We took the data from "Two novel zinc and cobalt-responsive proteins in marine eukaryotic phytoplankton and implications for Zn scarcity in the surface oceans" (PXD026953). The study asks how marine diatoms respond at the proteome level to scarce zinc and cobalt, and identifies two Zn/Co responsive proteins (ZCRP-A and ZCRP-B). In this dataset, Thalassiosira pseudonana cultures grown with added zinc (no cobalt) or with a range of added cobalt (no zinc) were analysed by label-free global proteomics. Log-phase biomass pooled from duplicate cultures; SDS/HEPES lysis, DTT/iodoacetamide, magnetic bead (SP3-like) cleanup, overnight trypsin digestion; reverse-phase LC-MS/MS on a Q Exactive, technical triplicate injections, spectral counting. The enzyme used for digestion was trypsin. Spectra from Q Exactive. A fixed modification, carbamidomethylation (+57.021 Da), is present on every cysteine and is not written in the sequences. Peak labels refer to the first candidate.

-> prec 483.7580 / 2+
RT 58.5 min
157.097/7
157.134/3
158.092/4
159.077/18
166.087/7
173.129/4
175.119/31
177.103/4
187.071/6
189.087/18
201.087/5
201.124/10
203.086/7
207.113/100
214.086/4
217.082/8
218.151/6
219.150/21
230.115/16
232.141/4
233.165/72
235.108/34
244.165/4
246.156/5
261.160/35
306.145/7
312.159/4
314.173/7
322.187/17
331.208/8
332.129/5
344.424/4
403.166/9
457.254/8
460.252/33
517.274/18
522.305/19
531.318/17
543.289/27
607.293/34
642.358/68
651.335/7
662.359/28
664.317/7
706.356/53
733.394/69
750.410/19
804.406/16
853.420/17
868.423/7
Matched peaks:
ion	m/z
y1+	175.119
y2+	232.141
y3+	331.208
y4+	460.252
y5+	607.293
y6+	706.356
y7+	853.420
b2+	261.160
y1-NH3+	158.092
y5-CH4SO+	543.289
y6-CH4SO+	642.358
a2+	233.165
Candidates, best first:
- LFVM[Oxidation]EVGR (99%)
Calculated monoisotopic mass: 965.5004 Da
Share of listed intensity explained: 41%
Bond coverage: 7 of 7
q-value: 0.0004
Observed mass: 965.501 Da
Order not fixed by the main ion series: none